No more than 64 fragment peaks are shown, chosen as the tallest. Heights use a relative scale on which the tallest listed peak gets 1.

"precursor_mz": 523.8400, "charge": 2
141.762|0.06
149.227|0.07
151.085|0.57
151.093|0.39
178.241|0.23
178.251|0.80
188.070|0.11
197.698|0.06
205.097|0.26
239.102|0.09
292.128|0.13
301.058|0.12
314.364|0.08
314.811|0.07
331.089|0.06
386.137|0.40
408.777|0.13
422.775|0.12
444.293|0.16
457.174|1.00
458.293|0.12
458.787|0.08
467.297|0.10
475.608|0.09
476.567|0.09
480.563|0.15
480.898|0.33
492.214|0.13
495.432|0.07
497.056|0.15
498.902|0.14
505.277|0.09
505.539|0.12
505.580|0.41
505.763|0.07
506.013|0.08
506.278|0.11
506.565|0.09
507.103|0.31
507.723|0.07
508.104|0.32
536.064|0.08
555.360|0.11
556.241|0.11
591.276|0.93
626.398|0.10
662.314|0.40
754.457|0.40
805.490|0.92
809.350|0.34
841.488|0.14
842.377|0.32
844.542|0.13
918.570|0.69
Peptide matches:
1. KIALRYVAL - 0.98
Mods: none
Chemical formula: C50H87N13O11
Intensity explained: 16%
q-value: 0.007
Observed mass: 1045.665 Da
Matched peaks: [(422.775, "b7(2+)"), (458.293, "b8(2+)"), (805.490, "y7"), (844.542, "b7"), (918.570, "y8")]
Probable co-eluting peptide: FSEQVAM[Oxidation]GY, 2+, precursor 524.23. Ions: y2 239.102, y3 386.137, y4 457.174, y5 556.241, b5 591.276, b6 662.314, b7 809.350

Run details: The sample derives from Homo sapiens. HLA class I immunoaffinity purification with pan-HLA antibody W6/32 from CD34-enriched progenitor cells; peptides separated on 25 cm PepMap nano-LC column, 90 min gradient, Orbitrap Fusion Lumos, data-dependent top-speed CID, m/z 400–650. The sample: material: CD34-enriched hematopoietic progenitor cells from mobilized blood; clinical group: benign (no hematological malignancy); extract: HLA class I peptides (W6/32 immunoaffinity); method: nano-LC-MS/MS, Orbitrap Fusion Lumos, CID, positive. Take into account that no protease digestion was applied to these peptides. Method used for fragmentation: CID.